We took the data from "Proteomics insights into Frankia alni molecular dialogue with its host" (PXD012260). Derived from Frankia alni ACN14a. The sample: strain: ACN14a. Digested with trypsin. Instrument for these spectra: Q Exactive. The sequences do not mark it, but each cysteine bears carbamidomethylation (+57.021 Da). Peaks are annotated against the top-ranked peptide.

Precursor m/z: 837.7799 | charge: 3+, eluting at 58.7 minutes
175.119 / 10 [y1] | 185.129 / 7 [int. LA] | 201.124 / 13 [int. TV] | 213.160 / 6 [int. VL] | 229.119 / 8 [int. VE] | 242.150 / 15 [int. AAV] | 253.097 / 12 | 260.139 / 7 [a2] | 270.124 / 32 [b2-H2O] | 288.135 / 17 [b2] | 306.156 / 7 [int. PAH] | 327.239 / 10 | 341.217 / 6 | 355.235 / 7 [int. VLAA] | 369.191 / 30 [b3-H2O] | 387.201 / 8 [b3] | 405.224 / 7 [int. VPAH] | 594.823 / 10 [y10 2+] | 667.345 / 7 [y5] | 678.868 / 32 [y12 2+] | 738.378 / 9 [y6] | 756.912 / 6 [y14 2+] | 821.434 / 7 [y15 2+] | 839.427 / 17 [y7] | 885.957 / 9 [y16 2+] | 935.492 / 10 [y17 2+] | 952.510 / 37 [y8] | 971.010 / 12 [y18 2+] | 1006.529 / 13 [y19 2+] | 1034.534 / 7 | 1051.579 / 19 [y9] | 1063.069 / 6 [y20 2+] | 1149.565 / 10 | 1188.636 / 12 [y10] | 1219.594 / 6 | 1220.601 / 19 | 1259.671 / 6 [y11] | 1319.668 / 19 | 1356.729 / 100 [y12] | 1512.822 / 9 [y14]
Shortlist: {"WTVLAAVEEGVPAHVLTASLYER": 0.99}
Backbone bonds with an ion: 17 of 22
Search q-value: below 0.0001
Protein's organism: Frankia alni
Order taken from the database: W1-T2, G10-V11, S19-E22